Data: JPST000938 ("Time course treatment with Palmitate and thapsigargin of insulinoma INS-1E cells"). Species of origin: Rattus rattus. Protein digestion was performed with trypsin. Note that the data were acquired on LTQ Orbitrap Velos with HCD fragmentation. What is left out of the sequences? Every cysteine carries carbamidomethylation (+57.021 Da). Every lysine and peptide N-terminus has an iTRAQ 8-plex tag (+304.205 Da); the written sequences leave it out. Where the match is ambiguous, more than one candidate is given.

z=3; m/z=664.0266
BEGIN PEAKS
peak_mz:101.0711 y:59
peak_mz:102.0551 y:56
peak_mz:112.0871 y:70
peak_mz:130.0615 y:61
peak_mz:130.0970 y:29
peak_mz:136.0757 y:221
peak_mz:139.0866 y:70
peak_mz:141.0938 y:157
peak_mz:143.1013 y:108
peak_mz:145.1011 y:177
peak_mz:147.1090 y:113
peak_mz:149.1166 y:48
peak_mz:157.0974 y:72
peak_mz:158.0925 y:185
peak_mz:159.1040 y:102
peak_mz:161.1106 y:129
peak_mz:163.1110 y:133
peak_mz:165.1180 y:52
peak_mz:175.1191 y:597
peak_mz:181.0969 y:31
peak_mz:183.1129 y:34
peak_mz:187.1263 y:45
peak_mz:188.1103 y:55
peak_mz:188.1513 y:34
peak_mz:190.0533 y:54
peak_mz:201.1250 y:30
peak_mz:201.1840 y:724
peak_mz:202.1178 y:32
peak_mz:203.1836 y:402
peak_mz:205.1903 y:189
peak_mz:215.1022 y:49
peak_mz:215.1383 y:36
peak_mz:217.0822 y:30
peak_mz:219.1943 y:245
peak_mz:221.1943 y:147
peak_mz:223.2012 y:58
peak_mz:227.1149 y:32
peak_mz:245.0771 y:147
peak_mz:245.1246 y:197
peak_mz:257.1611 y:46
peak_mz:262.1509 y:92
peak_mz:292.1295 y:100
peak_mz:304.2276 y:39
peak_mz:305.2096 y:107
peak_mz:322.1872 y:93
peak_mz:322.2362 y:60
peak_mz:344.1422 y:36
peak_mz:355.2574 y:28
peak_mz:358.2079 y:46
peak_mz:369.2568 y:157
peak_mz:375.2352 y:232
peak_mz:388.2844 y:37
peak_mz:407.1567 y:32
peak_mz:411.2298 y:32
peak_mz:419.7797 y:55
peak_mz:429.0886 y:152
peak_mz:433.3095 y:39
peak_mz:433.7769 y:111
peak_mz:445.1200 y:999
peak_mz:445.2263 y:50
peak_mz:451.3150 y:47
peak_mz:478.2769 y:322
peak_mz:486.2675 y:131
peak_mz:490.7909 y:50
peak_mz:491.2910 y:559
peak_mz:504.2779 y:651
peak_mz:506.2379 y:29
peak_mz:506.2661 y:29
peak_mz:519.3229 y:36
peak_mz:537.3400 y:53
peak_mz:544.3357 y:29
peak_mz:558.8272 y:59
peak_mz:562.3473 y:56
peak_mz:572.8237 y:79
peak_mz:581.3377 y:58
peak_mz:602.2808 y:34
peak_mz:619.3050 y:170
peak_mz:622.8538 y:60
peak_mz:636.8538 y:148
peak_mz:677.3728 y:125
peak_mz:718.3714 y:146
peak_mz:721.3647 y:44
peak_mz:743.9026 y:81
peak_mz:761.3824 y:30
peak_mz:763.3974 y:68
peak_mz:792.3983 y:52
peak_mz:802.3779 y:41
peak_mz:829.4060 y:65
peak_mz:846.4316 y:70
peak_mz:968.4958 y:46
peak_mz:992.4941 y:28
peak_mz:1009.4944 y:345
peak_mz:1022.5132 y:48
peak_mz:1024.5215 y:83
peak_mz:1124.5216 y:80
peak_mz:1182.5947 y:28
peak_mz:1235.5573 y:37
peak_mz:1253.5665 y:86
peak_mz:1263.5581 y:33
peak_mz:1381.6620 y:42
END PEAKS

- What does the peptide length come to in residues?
  The peptide is 11 residues long.

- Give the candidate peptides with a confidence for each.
  KEDYQVDELSR
P(correct): 99%

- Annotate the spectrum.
  y4 at 504.2779 | y1 at 175.1191 | b3^2+ at 491.2910 | y8 at 1009.4944 | y3 at 375.2352 | immonium Y at 136.0757 | y2-NH3 at 245.1246 | y1-NH3 at 158.0925 | y5 at 619.3050 | b1^2+ at 369.2568 | b5^2+ at 636.8538 | y6 at 718.3714 | y4-H2O at 486.2675 | b2^2+ at 433.7769 | whole tag at 305.2096 | y2 at 262.1509 | y10 at 1253.5665 | b7^2+ at 743.9026 | y9 at 1124.5216 | b4^2+ at 572.8237 | immonium R-NH3 at 112.0871 | y7 at 846.4316 | y7-NH3 at 829.4060 | immonium Q at 101.0711 | immonium E at 102.0551 | y3-NH3 at 358.2079 | y10-H2O at 1235.5573 | int VDE at 344.1422 | y5-NH3 at 602.2808 | int DYQ at 407.1567

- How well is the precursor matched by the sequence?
  theoretical_mz=664.0282; error=-2.4 ppm.

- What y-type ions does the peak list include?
  y1, y2, y3, y4, y5, y6, y7, y8, y9 and y10.